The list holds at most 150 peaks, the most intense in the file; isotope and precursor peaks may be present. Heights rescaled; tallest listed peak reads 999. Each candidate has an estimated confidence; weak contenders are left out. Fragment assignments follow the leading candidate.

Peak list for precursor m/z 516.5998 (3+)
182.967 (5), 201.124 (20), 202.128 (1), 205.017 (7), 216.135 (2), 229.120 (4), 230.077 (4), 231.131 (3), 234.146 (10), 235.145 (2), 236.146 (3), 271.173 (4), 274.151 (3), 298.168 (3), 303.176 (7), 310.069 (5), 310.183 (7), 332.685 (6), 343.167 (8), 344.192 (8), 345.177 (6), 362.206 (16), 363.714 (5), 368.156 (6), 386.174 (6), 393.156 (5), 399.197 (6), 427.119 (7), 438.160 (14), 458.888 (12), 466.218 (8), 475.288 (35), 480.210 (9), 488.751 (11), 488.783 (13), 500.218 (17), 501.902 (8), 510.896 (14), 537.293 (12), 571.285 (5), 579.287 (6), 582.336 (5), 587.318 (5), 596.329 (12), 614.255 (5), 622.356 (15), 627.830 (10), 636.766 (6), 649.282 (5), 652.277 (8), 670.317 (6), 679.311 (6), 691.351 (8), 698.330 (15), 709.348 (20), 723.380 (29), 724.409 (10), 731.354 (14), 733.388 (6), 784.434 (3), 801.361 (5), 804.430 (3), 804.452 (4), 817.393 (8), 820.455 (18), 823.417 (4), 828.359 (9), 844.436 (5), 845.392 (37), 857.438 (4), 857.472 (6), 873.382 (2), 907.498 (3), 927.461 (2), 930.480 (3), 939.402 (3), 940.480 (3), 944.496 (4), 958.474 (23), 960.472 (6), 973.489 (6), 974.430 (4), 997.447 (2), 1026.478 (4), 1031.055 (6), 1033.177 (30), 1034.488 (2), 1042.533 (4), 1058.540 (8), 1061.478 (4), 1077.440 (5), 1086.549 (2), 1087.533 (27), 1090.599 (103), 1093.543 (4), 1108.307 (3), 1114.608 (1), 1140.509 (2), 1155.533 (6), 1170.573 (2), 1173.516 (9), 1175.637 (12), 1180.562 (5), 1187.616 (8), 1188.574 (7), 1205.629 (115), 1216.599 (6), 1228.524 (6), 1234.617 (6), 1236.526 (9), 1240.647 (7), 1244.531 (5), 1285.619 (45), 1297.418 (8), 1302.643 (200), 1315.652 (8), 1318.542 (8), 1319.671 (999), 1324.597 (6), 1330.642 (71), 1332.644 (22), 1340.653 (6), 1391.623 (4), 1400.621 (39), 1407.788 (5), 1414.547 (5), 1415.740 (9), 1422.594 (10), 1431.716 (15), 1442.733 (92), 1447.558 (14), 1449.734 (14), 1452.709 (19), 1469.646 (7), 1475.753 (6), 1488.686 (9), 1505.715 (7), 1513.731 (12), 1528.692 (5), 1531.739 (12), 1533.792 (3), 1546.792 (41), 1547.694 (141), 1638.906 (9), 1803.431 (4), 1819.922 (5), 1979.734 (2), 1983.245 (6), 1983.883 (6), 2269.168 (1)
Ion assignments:
y11 1319.671
y11-NH3 1302.643
y10 1205.629
y9 1090.599
y4 475.288
a2 201.124
y7 820.455
internal NDNR 500.218
y3 362.206
y5 622.356
y8++ 488.783
y9-NH3++ 537.293
y2 234.146
y12-NH3 1415.740
y3-H2O 344.192
y10-H2O 1187.616
y3-NH3 345.177
internal PTFLQ 587.318
b2 229.120
internal ND 230.077
y2-H2O 216.135
a2 13C 202.128
Plausible peptides:
* DINDNRPTFLQSK, very high
PTMs: none
Formula: C66H106N20O23
Matched intensity: 55%
Precursor neutral mass: 1546.778 Da
Stretches of unproven order: D1-I2, P7-T8, S12-K13

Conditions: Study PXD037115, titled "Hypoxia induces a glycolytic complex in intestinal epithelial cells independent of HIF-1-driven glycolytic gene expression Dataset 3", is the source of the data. In terms of species, the sample is from Homo sapiens. Conditions of this sample: strain: Caco-2; material: cells. The protease used was trypsin. Instrument used: Q Exactive. Fragment peaks have been charge-reduced to 1+ wherever their charge could be determined.